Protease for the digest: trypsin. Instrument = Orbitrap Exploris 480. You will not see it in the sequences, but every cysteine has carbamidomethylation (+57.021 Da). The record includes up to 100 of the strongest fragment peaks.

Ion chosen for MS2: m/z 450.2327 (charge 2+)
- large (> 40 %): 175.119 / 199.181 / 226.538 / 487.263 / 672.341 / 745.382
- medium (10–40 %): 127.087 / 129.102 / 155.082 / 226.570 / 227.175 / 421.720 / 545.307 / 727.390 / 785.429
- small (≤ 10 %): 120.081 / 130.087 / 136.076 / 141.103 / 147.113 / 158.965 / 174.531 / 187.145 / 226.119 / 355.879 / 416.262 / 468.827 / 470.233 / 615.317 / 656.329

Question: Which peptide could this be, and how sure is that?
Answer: GPAEELQR (confidence 0.99)

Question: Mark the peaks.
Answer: 127.087 is a2 | 155.082 is b2 | 175.119 is y1 | 226.119 is b3 | 416.262 is y3 | 421.720 is y7^2+ | 545.307 is y4 | 745.382 is y6

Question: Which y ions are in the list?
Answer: y1, y3, y4, y6 and y7.

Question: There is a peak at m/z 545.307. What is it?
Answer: The ion at m/z 545.307 is y4, corresponding to the last 4 residues (ELQR), charge 1+.